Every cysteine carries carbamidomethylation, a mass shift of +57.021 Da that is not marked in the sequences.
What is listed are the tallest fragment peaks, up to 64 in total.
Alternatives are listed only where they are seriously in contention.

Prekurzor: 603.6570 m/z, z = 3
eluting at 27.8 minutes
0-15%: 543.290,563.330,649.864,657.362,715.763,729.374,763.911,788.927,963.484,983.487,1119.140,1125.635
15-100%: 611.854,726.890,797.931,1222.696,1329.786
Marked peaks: y9 1125.64 | y9++ 563.33 | y10 1222.70 | y10++ 611.85 | y12++ 726.89 | y14++ 797.93 | y14-H2O++ 788.93
Peptide: DVAATEPPMHLHHLLK
How sure: 90%
PTMs: none; Molecular formula: C81H129N23O22S; Theoretical neutral mass: 1807.9403 Da; Share of listed intensity explained: 66%; Bond coverage: 4 of 15; Precursor neutral mass: 1807.949 Da; Order not fixed by the main ion series: D1-V2, T5-E6, P8-K16

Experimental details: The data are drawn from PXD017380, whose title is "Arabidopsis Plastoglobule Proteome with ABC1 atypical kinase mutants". Sampled organism(s): Arabidopsis thaliana. Recorded for this sample: strain: Col-0; time: 2.5 weeks growth; medium: soil, 16 hour photoperiod. Enzyme: trypsin. Instrument for these spectra: Q Exactive.